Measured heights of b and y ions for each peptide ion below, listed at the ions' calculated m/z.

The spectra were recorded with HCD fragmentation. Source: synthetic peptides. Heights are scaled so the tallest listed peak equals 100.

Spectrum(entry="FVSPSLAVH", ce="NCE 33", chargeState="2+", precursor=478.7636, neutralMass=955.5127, ions=[(156.0768, 98, "y(1)"), (247.1441, 85, "b(2)"), (255.1452, 60, "y(2)"), (312.1792, 73, "y(6)^2"), (326.1823, 38, "y(3)"), (334.1761, 15, "b(3)"), (355.6952, 15, "y(7)^2"), (439.2664, 22, "y(4)"), (526.2984, 50, "y(5)"), (623.3511, 59, "y(6)"), (710.3832, 100, "y(7)"), (809.4516, 7, "y(8)")])

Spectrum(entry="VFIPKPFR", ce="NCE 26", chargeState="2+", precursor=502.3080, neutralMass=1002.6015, ions=[(175.1190, 1, "y(1)"), (247.1441, 62, "b(2)"), (322.6976, 20, "y(5)^2"), (360.2282, 9, "b(3)"), (379.2396, 25, "y(6)^2"), (419.2401, 6, "y(3)"), (452.7738, 8, "y(7)^2"), (547.3351, 2, "y(4)"), (644.3879, 100, "y(5)"), (757.4719, 11, "y(6)"), (904.5403, 2, "y(7)")])

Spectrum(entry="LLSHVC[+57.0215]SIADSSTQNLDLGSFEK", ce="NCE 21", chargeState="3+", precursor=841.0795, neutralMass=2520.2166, ions=[(147.1128, 14, "y(1)"), (227.1754, 5, "b(2)"), (276.1554, 12, "y(2)"), (423.2238, 21, "y(3)"), (455.7444, 7, "b(8)^2"), (491.2629, 7, "b(9)^2"), (510.2558, 23, "y(4)"), (511.7613, 2, "y(9)^2"), (548.7764, 30, "b(10)^2"), (550.3348, 7, "b(5)"), (567.2773, 70, "y(5)"), (575.7906, 21, "y(10)^2"), (592.2924, 44, "b(11)^2"), (626.3144, 26, "y(11)^2"), (635.8085, 5, "b(12)^2"), (669.8304, 16, "y(12)^2"), (680.3614, 37, "y(6)"), (686.3323, 5, "b(13)^2"), (710.3654, 9, "b(6)"), (713.3464, 7, "y(13)^2"), (750.3616, 30, "b(14)^2"), (770.8599, 5, "y(14)^2"), (795.3883, 100, "y(7)"), (797.3975, 16, "b(7)"), (806.3785, 9, "y(15)^2"), (807.3831, 49, "b(15)^2"), (863.9250, 65, "b(16)^2"), (908.4724, 53, "y(8)"), (910.4815, 30, "b(8)"), (921.4385, 30, "b(17)^2"), (977.9806, 16, "b(18)^2"), (981.5186, 26, "b(9)"), (1006.4913, 12, "b(19)^2"), (1022.5153, 88, "y(9)"), (1050.0073, 5, "b(20)^2"), (1096.5455, 30, "b(10)"), (1123.5415, 5, "b(21)^2"), (1150.5739, 40, "y(10)"), (1183.5776, 23, "b(11)"), (1188.0629, 9, "b(22)^2"), (1251.6216, 28, "y(11)"), (1270.6096, 14, "b(12)"), (1338.6536, 12, "y(12)"), (1371.6573, 7, "b(13)"), (1425.6857, 2, "y(13)"), (1540.7125, 7, "y(14)")])

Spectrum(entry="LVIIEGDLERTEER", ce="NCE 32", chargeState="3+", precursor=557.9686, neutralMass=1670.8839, ions=[(175.1190, 7, "y(1)"), (213.1598, 25, "b(2)"), (304.1616, 14, "y(2)"), (326.2438, 4, "b(3)"), (345.6801, 2, "y(5)^2"), (466.7434, 14, "y(7)^2"), (524.2569, 1, "y(8)^2"), (534.2518, 1, "y(4)"), (552.7676, 17, "y(9)^2"), (617.2889, 36, "y(10)^2"), (673.8309, 52, "y(11)^2"), (730.3730, 100, "y(12)^2"), (779.9072, 9, "y(13)^2")])

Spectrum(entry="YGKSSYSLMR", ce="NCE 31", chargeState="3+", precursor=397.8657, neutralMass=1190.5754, ions=[(175.1190, 43, "y(1)"), (210.1254, 3, "y(3)^2"), (221.0921, 2, "b(2)"), (253.6414, 1, "y(4)^2"), (306.1594, 64, "y(2)"), (349.1870, 4, "b(3)"), (419.2435, 52, "y(3)"), (436.2191, 3, "b(4)"), (506.2755, 100, "y(4)"), (514.7633, 4, "y(9)^2"), (523.2511, 8, "b(5)"), (669.3389, 11, "y(5)"), (686.3144, 4, "b(6)"), (756.3709, 16, "y(6)"), (773.3464, 4, "b(7)"), (843.4029, 52, "y(7)")])

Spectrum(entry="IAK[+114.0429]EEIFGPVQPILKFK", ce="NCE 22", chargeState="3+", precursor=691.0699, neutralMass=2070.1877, ions=[(147.1128, 7, "y(1)"), (185.1284, 28, "b(2)"), (294.1812, 6, "y(2)"), (373.2522, 18, "y(6)^2"), (422.2762, 7, "y(3)"), (427.2664, 43, "b(3)"), (437.2815, 5, "y(7)^2"), (501.7664, 4, "b(8)^2"), (535.3420, 51, "y(9)^2"), (550.2928, 8, "b(9)^2"), (556.3090, 11, "b(4)"), (563.8528, 46, "y(10)^2"), (599.8270, 16, "b(10)^2"), (637.3870, 39, "y(11)^2"), (663.8563, 27, "b(11)^2"), (693.9290, 19, "y(12)^2"), (745.4971, 100, "y(6)"), (758.4503, 31, "y(13)^2"), (798.4356, 28, "b(6)"), (822.9716, 89, "y(14)^2"), (873.5557, 24, "y(7)"), (944.0406, 99, "y(15)^2"), (945.5040, 25, "b(7)"), (963.0484, 5, "b(16)^2"), (972.6241, 6, "y(8)"), (979.5591, 48, "y(16)^2"), (1002.5255, 32, "b(8)"), (1069.6769, 12, "y(9)"), (1126.6982, 13, "y(10)"), (1198.6466, 10, "b(10)"), (1326.7052, 5, "b(11)")])

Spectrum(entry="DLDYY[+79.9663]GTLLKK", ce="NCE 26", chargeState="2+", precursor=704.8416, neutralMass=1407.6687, ions=[(147.1128, 13, "y(1)"), (229.1183, 28, "b(2)"), (275.2078, 13, "y(2)"), (344.1452, 35, "b(3)"), (388.2918, 8, "y(3)"), (501.3759, 6, "y(4)"), (507.2086, 6, "b(4)"), (533.2726, 37, "y(8)^2"), (590.7861, 100, "y(9)^2"), (602.4236, 4, "y(5)"), (647.3281, 28, "y(10)^2"), (659.4450, 22, "y(6)"), (750.2382, 6, "b(5)"), (902.4747, 32, "y(7)"), (908.3074, 2, "b(7)"), (1021.3914, 5, "b(8)"), (1065.5381, 33, "y(8)"), (1134.4755, 5, "b(9)"), (1180.5649, 46, "y(9)")])

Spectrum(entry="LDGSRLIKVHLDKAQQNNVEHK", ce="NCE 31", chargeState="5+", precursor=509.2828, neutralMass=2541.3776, ions=[(147.1128, 100, "y(1)"), (229.1183, 29, "b(2)"), (284.1717, 57, "y(2)"), (413.2143, 19, "y(3)"), (512.2827, 24, "y(4)"), (520.9341, 29, "y(13)^3"), (534.2651, 10, "y(9)^2"), (553.9569, 24, "y(14)^3"), (560.3353, 43, "b(10)^2"), (596.6552, 14, "y(15)^3"), (598.3126, 14, "y(10)^2"), (601.6794, 10, "b(16)^3"), (626.3256, 38, "y(5)"), (634.3499, 19, "y(16)^3"), (642.3569, 24, "b(6)"), (655.8260, 14, "y(11)^2"), (672.0446, 10, "y(17)^3"), (677.7080, 14, "b(18)^3"), (712.3680, 33, "y(12)^2"), (740.3686, 19, "y(6)"), (780.8975, 19, "y(13)^2"), (830.4317, 10, "y(14)^2")])

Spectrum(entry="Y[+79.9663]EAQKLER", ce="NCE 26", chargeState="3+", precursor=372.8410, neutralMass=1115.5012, ions=[(175.1190, 18, "y(1)"), (273.1739, 22, "y(4)^2"), (304.1616, 29, "y(2)"), (337.2032, 7, "y(5)^2"), (372.7218, 100, "y(6)^2"), (373.0795, 34, "b(2)"), (417.2456, 58, "y(3)"), (437.2431, 21, "y(7)^2"), (444.1166, 3, "b(3)"), (545.3406, 66, "y(4)"), (673.3992, 5, "y(5)")])

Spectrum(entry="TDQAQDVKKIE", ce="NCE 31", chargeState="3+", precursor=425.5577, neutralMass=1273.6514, ions=[(148.0604, 47, "y(1)"), (217.0819, 75, "b(2)"), (259.1708, 9, "y(4)^2"), (261.1445, 36, "y(2)"), (308.7050, 75, "y(5)^2"), (345.1405, 11, "b(3)"), (389.2395, 45, "y(3)"), (430.2478, 23, "y(7)^2"), (465.7664, 96, "y(8)^2"), (517.3344, 58, "y(4)"), (529.7957, 43, "y(9)^2"), (587.3091, 100, "y(10)^2"), (616.4028, 34, "y(5)"), (731.4298, 40, "y(6)"), (859.4883, 26, "y(7)"), (930.5255, 21, "y(8)")])

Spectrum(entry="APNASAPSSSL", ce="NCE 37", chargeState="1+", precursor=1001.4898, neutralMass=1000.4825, ions=[(132.1019, 3, "y(1)"), (169.0972, 19, "b(2)"), (219.1339, 15, "y(2)"), (283.1401, 100, "b(3)"), (306.1660, 10, "y(3)"), (354.1772, 34, "b(4)"), (393.1980, 5, "y(4)"), (441.2092, 23, "b(5)"), (490.2508, 62, "y(5)"), (512.2463, 9, "b(6)"), (561.2878, 12, "y(6)")])

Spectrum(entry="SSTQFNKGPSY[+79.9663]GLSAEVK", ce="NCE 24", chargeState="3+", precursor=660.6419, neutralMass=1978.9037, ions=[(147.1128, 2, "y(1)"), (175.0713, 8, "b(2)"), (246.1812, 6, "y(2)"), (404.1776, 4, "b(4)"), (446.2609, 1, "y(4)"), (533.2930, 7, "y(5)"), (551.2460, 2, "b(5)"), (565.7601, 11, "y(10)^2"), (594.2708, 11, "y(11)^2"), (646.3770, 3, "y(6)"), (658.3183, 11, "y(12)^2"), (667.7743, 3, "b(12)^2"), (703.3985, 13, "y(7)"), (715.3398, 33, "y(13)^2"), (788.8740, 100, "y(14)^2"), (850.4053, 4, "b(8)"), (852.9033, 15, "y(15)^2"), (867.8722, 2, "b(16)^2"), (903.4271, 31, "y(16)^2"), (946.4282, 4, "y(8)"), (946.9431, 2, "y(17)^2"), (947.4581, 3, "b(9)"), (1033.4602, 1, "y(9)"), (1130.5129, 1, "y(10)"), (1187.5344, 3, "y(11)")])

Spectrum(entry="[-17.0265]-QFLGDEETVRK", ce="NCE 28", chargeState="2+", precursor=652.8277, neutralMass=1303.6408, ions=[(147.1128, 15, "y(1)"), (259.1077, 6, "b(2)"), (303.2139, 34, "y(2)"), (316.6899, 1, "y(5)^2"), (372.1918, 63, "b(3)"), (381.2112, 30, "y(6)^2"), (402.2823, 16, "y(3)"), (429.2133, 16, "b(4)"), (438.7247, 22, "y(7)^2"), (467.2354, 100, "y(8)^2"), (503.3300, 42, "y(4)"), (523.7775, 95, "y(9)^2"), (544.2402, 21, "b(5)"), (579.7749, 1, "b(10)^2"), (597.3117, 4, "y(10)^2"), (632.3726, 40, "y(5)"), (673.2828, 7, "b(6)"), (761.4152, 39, "y(6)"), (802.3254, 1, "b(7)"), (876.4421, 19, "y(7)"), (903.3730, 1, "b(8)"), (933.4636, 57, "y(8)"), (1046.5476, 5, "y(9)"), (1158.5426, 7, "b(10)")])